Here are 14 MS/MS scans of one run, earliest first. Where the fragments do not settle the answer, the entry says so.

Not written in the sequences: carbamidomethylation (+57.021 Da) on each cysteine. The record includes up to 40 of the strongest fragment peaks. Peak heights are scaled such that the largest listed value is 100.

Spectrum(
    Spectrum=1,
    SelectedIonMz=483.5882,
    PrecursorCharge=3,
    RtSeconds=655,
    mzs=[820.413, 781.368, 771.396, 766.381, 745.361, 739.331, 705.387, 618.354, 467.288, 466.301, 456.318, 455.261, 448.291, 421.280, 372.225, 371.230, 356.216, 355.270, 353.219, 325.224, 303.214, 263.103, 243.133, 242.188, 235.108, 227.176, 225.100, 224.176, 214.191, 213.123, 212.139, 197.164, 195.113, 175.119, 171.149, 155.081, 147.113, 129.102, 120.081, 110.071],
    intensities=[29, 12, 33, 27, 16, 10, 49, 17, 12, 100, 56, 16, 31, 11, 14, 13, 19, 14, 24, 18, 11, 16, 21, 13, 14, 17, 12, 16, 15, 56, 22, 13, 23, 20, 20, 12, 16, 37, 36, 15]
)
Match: LQVEHAPQSSPGAK
Posterior probability: 60%
Peaks accounted for: Imm-H at 110.071, y1-H2O at 129.102, y1 at 147.113, y4 at 372.225, y8 at 771.396

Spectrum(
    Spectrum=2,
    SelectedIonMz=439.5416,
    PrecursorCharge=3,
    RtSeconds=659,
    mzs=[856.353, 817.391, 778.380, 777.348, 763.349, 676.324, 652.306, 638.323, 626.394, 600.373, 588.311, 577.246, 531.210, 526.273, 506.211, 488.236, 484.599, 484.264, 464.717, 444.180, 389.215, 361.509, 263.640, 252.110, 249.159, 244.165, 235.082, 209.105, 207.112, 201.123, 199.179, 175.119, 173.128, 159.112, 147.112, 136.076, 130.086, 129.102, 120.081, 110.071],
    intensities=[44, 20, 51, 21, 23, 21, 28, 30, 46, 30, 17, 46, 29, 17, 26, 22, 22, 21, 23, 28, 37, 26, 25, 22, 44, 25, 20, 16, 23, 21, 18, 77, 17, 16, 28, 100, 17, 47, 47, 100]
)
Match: YAHQSGFHVDR
Posterior probability: 90%
Share of listed intensity explained: 38%
Backbone bonds with an ion: 5 of 10
Residues whose order the peaks leave open: Y1-A2, H3-Q4, S5-F7, V9-D10
Peaks accounted for: Imm-H at 110.071, Imm-F at 120.081, Imm-Y at 136.076, y1 at 175.119, a2 at 207.112, y4(2+) at 263.640, y9(3+) at 361.509, y3 at 389.215, y8-NH3(2+) at 464.717, y4 at 526.273, y7 at 817.391

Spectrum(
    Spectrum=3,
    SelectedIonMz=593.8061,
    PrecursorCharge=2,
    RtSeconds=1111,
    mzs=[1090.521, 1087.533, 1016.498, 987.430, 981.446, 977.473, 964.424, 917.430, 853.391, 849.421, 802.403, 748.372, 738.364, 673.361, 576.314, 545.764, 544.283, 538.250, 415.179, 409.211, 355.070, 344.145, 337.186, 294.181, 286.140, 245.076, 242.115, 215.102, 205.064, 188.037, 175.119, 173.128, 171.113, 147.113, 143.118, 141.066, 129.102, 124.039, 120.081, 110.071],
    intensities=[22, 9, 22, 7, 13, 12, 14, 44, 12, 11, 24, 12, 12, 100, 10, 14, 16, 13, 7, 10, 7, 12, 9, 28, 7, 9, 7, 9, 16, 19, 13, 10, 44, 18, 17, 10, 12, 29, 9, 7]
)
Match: VAVDEPGSGLSR
Posterior probability: 99%
Share of listed intensity explained: 51%
Backbone bonds with an ion: 7 of 11
Residues whose order the peaks leave open: G7-S11
Peaks accounted for: a2 at 143.118, b2 at 171.113, y1 at 175.119, VD internal at 215.102, PGS internal at 242.115, DE internal at 245.076, AVD internal at 286.140, y7(2+) at 337.186, VDE internal at 344.145, AVDE internal at 415.179, y6 at 576.314, y7 at 673.361, y8 at 802.403, y9 at 917.430, y10 at 1016.498, y11 at 1087.533

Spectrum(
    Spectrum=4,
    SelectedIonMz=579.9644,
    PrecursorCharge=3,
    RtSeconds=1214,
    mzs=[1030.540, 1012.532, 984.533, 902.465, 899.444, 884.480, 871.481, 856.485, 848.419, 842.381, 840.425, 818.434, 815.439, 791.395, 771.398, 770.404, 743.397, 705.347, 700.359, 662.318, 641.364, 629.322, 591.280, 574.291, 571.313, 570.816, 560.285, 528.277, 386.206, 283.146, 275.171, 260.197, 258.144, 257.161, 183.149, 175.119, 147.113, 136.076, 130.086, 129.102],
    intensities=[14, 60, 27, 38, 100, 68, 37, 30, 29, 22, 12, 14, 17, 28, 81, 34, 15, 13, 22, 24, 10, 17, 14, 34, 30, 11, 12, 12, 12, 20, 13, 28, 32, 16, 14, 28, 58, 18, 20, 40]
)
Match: RPEMLLRPESCPPR
Posterior probability: 60%
Alternative assignments: LGAPENSGISTLEHGQK (prob. 5%)
More than one sequence is compatible with the scan.
Peaks accounted for, assuming the first: y1 at 175.119, precursor-NH3(3+) at 574.291, y13(2+) at 791.395, y7 at 842.381

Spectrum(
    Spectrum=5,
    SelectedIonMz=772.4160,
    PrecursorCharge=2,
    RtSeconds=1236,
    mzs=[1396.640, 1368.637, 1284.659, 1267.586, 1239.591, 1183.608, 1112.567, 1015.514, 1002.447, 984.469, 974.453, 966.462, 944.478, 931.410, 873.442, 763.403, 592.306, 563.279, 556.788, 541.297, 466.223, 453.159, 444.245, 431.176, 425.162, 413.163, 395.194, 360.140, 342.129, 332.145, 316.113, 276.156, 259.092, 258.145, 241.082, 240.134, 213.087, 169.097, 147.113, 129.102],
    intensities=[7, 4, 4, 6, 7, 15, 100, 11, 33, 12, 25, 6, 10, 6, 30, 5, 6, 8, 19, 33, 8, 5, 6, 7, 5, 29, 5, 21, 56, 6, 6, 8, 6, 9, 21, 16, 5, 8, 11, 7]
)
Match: EKEQLLREELEK
Posterior probability: 90%
Share of listed intensity explained: 9%
Backbone bonds with an ion: 3 of 11
Residues whose order the peaks leave open: E1-K2, E3-L10
Peaks accounted for: y1-H2O at 129.102, y1 at 147.113, b2-H2O at 240.134, b2 at 258.145, y2 at 276.156, precursor-H2O(2+) at 763.403

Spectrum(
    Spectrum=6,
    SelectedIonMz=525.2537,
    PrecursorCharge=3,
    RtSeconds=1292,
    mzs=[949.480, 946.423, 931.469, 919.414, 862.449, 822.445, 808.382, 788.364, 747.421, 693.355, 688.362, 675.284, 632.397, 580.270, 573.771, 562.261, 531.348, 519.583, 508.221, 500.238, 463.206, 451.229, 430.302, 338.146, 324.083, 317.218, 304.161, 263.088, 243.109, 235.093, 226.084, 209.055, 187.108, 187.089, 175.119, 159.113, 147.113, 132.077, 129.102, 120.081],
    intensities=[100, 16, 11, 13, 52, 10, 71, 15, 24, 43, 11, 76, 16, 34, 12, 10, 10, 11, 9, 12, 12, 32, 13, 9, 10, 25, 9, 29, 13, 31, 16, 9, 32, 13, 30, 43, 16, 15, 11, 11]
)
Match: QAEVFPDRDHFGR
Posterior probability: 90%
Share of listed intensity explained: 8%
Backbone bonds with an ion: 3 of 12
Residues whose order the peaks leave open: Q1-V4, P6-G12
Peaks accounted for: Imm-F at 120.081, y1 at 175.119, y8(2+) at 500.238, precursor-NH3(3+) at 519.583, y9(2+) at 573.771

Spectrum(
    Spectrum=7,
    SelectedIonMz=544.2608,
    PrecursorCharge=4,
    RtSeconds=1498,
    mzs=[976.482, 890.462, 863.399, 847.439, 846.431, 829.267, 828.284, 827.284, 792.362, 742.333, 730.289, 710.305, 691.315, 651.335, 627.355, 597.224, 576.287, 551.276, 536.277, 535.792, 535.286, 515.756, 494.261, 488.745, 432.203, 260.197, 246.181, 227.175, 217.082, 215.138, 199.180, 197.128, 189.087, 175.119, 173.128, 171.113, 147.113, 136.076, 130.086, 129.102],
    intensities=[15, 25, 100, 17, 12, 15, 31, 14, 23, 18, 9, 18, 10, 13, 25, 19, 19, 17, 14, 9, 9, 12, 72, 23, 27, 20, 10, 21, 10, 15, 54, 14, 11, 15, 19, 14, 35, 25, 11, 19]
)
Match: HESENLYSIACDKPQQVR
Posterior probability: 90%
Share of listed intensity explained: 18%
Backbone bonds with an ion: 8 of 17
Residues whose order the peaks leave open: H1-E4, S8-I9, C11-K13, P14-V17
Peaks accounted for: Imm-Y at 136.076, y1 at 175.119, y8(2+) at 515.756, y9(2+) at 551.276, b5 at 597.224, y5 at 627.355, y11(2+) at 651.335, b6 at 710.305, y14(2+) at 846.431

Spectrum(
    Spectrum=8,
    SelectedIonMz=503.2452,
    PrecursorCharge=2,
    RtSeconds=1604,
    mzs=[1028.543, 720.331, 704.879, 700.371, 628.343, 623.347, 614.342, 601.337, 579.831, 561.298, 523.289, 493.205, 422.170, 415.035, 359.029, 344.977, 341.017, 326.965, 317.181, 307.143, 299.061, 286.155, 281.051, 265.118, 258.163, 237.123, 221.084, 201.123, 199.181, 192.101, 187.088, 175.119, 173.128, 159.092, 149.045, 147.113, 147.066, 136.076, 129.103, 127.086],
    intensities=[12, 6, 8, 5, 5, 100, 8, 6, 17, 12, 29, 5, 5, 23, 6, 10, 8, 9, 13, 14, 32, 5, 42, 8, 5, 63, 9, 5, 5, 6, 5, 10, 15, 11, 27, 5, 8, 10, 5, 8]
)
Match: WTELDDVK
Posterior probability: 60%
Peaks accounted for: y1-H2O at 129.103, y1 at 147.113, Imm-W at 159.092, y5-H2O(2+) at 286.155

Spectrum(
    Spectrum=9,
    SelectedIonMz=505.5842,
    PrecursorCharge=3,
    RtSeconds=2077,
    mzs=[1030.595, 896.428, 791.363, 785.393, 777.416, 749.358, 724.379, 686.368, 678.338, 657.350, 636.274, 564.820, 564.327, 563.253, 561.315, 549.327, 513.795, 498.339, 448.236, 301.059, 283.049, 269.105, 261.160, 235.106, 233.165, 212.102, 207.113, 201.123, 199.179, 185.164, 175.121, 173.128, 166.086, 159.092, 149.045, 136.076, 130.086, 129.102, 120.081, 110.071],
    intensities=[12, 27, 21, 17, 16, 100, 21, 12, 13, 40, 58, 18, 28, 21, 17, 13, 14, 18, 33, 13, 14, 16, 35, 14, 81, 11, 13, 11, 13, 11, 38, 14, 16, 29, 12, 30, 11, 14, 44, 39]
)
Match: YRDQIDYIICR
Posterior probability: 99%
Share of listed intensity explained: 19%
Backbone bonds with an ion: 5 of 10
Residues whose order the peaks leave open: Y1-Q4, I5-D6, I9-C10
Peaks accounted for: Imm-Y at 136.076, y1 at 175.121, y3 at 448.236, y4 at 561.315, b4 at 563.253, y5 at 724.379, b6 at 791.363

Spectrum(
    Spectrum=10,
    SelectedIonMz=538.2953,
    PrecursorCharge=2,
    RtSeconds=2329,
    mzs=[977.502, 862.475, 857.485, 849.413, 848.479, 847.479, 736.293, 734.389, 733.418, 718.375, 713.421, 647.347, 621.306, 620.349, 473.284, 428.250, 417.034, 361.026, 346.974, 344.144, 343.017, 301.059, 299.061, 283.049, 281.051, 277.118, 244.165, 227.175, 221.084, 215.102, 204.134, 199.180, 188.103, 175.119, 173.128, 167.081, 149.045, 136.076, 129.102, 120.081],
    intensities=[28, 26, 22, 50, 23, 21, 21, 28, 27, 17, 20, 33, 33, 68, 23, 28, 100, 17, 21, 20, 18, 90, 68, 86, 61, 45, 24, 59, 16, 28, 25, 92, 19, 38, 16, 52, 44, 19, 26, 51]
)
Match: IIMSVLEDR
Posterior probability: 90%
Share of listed intensity explained: 17%
Backbone bonds with an ion: 3 of 8
Residues whose order the peaks leave open: S4-D8
Peaks accounted for: y1 at 175.119, a2 at 199.180, b2 at 227.175, y6 at 718.375, y7 at 849.413

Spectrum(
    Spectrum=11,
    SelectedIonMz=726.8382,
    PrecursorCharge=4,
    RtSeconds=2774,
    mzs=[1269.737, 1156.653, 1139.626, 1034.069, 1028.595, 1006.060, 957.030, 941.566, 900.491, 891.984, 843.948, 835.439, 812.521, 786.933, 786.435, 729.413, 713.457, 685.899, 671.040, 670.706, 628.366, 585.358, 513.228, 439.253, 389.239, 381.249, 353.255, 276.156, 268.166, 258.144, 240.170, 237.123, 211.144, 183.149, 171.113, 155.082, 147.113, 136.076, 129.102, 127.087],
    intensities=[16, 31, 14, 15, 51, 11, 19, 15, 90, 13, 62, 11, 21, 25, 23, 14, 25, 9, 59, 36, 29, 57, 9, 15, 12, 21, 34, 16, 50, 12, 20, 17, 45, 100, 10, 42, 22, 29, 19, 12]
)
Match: GTHMENVYDFYKPDVTSEYPLVDGK
Posterior probability: 60%
Peaks accounted for: y1-H2O at 129.102, Imm-Y at 136.076, y1 at 147.113, y6 at 628.366

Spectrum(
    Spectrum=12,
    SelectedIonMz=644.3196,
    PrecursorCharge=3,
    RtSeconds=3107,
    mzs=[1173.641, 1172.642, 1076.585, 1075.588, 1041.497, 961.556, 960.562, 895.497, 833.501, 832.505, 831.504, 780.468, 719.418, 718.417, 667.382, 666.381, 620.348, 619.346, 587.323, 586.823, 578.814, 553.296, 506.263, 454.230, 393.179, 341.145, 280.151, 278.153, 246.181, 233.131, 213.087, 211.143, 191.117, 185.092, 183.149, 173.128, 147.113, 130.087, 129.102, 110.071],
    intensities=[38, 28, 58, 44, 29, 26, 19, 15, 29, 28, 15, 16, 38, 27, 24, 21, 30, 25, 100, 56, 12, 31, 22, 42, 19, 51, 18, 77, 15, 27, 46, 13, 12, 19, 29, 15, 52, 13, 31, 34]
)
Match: M[Oxidation]IALSIDSVEDHLAWSK
Posterior probability: 50%
Alternative assignments: MIALSIDSVEDHLAW[Oxidation]SK (prob. 10%)
The site of the modification is ambiguous.
Peaks accounted for, assuming the first: Imm-H at 110.071, y1-H2O at 129.102, y1-NH3 at 130.087, y1 at 147.113, a2 at 233.131, y5-NH3 at 587.323
Likely co-fragmented peptide: IPDQLVILDMK, 2+, precursor 642.87. Ions: b2 at 211.143, y2 at 278.153, y3 at 393.179, b4 at 454.230, y4 at 506.263, y5 at 619.346, b6 at 666.381, y6 at 718.417, y7 at 831.504

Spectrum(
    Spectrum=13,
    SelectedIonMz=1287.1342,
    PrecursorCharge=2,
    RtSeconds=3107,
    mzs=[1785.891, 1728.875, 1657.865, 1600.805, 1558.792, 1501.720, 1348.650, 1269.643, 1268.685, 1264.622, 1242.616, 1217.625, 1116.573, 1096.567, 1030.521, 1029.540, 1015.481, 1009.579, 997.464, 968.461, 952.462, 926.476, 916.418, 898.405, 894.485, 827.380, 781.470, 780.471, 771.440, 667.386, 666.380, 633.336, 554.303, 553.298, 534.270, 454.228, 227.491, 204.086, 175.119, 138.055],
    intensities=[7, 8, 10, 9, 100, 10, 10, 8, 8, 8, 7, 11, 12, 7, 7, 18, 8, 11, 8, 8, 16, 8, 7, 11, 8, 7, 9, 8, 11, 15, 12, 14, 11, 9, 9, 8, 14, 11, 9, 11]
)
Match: SLQDEGQSAVPLMTSPEAVVAMGQK
Posterior probability: 90%
Share of listed intensity explained: 47%
Backbone bonds with an ion: 9 of 24
Residues whose order the peaks leave open: S1-S8, P11-L12, P16-V19, A21-K25
Peaks accounted for: y5 at 534.270, y6 at 633.336, b9-H2O at 898.405, b9 at 916.418, b10-H2O at 997.464, b10 at 1015.481, y10 at 1029.540, y11 at 1116.573, y12 at 1217.625, y13 at 1348.650, y15 at 1558.792, y16 at 1657.865, y17 at 1728.875

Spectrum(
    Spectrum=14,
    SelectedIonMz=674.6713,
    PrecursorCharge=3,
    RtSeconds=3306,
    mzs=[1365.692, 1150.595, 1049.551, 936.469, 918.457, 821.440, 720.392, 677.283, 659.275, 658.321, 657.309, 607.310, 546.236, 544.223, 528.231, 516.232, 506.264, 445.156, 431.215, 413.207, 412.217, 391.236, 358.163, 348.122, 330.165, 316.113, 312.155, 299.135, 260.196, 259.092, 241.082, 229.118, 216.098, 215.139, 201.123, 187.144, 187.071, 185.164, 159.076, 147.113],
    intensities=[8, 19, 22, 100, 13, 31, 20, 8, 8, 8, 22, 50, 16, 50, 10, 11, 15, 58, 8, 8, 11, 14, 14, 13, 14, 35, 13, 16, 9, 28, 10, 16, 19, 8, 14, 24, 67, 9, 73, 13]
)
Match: DAEEVISQTIDTITDMIK
Posterior probability: 99%
Share of listed intensity explained: 88%
Backbone bonds with an ion: 15 of 17
Residues whose order the peaks leave open: D1-A2, S7-Q8
Peaks accounted for: y1 at 147.113, a2 at 159.076, b2 at 187.071, TI-CO internal at 187.144, IS internal at 201.123, TI internal at 215.139, SQ internal at 216.098, EV internal at 229.118, EE-H2O internal at 241.082, EE internal at 259.092, y2 at 260.196, TID-H2O internal at 312.155, b3 at 316.113, TID internal at 330.165, TDM internal at 348.122, EEV internal at 358.163, y3 at 391.236, TIDT internal at 431.215, b4 at 445.156, y4 at 506.264, a5 at 516.232, b5 at 544.223, y5 at 607.310, b6 at 657.309, y6 at 720.392, y7 at 821.440, y8 at 936.469, y9 at 1049.551, y10 at 1150.595, y12 at 1365.692

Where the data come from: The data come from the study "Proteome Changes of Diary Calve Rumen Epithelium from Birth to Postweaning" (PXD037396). The analysed material came from Bos taurus. The study follows how the rumen epithelium of dairy calves changes in protein make-up from birth to after weaning. Male Holstein calves were sampled at day 0, 30, 60 and 90 of age, five per age. Their rumen epithelium was profiled by label-free shotgun proteomics. Sample details: strain: Holstein; material: rumen epithelium. Proteolytic enzyme: trypsin. Mass spectrometer Q Exactive HF, fragmentation HCD.